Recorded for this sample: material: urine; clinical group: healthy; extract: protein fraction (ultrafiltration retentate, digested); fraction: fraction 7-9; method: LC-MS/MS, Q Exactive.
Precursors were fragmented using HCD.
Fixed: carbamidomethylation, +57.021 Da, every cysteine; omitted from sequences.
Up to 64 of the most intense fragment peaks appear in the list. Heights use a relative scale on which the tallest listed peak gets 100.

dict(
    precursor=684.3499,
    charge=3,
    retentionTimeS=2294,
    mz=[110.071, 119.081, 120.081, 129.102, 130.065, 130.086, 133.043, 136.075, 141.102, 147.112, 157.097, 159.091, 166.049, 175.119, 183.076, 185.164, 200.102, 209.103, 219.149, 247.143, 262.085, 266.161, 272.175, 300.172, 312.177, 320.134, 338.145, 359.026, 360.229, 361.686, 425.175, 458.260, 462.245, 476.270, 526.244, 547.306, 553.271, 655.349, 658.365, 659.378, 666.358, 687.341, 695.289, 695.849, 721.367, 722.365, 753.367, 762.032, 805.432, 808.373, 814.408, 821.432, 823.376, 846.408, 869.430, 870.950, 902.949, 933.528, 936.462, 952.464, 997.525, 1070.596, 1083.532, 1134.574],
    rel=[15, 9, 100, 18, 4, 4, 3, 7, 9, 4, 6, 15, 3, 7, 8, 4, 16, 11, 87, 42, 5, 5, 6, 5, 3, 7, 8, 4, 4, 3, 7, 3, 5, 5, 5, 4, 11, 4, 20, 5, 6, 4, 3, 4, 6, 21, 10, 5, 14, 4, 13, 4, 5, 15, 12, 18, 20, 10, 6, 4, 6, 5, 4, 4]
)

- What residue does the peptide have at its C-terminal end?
  Arginine, i.e. R.

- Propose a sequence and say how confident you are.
  FVLWDQQHKFPVFM(ox)GR (confidence 0.99)

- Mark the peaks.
  175.12	y1
526.24	y4
722.37	y6
361.69	y6(2+)
869.43	y7
997.53	y8
695.85	y11(2+)
753.37	y12(2+)
846.41	y13(2+)
902.95	y14(2+)
247.14	b2
360.23	b3
462.25	y4-CH4SO
658.37	y6-CH4SO
805.43	y7-CH4SO
933.53	y8-CH4SO
687.34	y11-NH3(2+)
721.37	y12-CH4SO(2+)
814.41	y13-CH4SO(2+)
870.95	y14-CH4SO(2+)
219.15	a2
266.16	int. HK
272.18	int. LW-CO
300.17	int. LW
110.07	immonium H
120.08	immonium F
159.09	immonium W

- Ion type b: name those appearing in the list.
  b2 and b3.

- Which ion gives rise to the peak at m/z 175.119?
  The peak at m/z 175.119 is the ion y1, which here means the last residue (R), charge 1+.